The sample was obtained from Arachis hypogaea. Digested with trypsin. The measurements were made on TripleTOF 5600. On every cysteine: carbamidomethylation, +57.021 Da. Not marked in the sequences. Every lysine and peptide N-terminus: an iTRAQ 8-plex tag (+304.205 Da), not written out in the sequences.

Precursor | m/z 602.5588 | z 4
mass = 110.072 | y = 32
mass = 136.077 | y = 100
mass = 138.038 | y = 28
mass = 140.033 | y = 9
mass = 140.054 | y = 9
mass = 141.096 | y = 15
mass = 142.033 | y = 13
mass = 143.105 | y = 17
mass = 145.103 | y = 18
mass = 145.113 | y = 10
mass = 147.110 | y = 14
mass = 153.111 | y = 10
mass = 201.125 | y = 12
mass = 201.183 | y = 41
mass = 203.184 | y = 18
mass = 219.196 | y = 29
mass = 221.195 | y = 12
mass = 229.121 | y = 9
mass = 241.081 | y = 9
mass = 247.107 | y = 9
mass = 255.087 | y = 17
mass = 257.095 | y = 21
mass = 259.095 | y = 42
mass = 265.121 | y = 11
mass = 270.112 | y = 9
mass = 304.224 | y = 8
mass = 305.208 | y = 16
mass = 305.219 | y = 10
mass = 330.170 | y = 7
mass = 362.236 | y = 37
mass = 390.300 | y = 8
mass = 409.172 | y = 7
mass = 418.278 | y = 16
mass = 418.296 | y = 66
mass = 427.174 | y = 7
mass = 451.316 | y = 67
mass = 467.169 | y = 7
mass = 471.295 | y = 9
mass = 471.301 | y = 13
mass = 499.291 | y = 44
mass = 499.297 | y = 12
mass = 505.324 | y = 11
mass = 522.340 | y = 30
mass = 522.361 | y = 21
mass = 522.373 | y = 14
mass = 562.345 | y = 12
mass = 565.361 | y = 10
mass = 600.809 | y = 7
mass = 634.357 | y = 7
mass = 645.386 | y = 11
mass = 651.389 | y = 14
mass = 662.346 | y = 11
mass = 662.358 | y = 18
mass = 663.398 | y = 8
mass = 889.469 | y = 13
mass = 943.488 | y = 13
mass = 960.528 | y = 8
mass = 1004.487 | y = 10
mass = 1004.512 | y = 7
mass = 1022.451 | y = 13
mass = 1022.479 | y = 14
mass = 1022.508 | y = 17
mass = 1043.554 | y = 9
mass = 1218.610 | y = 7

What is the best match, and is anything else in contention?
LSGTEDDLTVEEYEAK (99%)

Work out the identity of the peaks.
136.08: immonium Y
390.30: a1
418.30: b1
451.32: y1
505.32: b2
522.36: y2
562.35: b3
634.36: y3-NH3
645.39: b4-H2O
651.39: y3
663.40: b4
889.47: b6-H2O
943.49: y5
1004.49: b7-H2O
1022.51: b7
1218.61: b9-H2O

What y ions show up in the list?
y1, y2, y3 and y5.